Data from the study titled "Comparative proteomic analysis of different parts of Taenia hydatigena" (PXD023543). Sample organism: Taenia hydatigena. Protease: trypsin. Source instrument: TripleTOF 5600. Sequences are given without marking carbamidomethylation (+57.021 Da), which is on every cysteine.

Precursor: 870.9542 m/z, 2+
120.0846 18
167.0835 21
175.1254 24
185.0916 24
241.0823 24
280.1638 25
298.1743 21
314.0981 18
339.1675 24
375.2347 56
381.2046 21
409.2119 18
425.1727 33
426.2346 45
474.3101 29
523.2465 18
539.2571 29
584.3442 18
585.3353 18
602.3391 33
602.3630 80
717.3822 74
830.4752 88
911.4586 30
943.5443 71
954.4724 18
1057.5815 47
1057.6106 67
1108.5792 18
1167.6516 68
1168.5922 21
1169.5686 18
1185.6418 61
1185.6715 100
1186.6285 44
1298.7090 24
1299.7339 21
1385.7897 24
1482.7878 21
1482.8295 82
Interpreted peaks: 167.0835: PS-H2O internal | 185.0916: PS internal | 241.0823: b2-H2O+ | 280.1638: PSI-H2O internal | 298.1743: PSI internal | 375.2347: y3+ | 425.1727: b4-H2O+ | 426.2346: PSIQ internal | 474.3101: y4+ | 584.3442: y5-H2O+ | 585.3353: y5-NH3+ | 602.3630: y5+ | 717.3822: y6+ | 830.4752: y7+ | 911.4586: b8+ | 943.5443: y8+ | 1057.6106: y9+ | 1167.6516: y10-H2O+ | 1185.6715: y10+ | 1385.7897: y12+ | 1482.8295: y13+
Suggested sequence: (ac)-SEPSIQNLLDQVSLR (99%)
Mods: acetylation on the N-terminus | Theoretical neutral mass: 1739.9054 Da | Precursor error: -6.6 ppm | Bonds covered: 10 of 14 | Precursor neutral mass: 1739.894 Da | Order taken from the database: S1-E2, S4-I5, S13-R15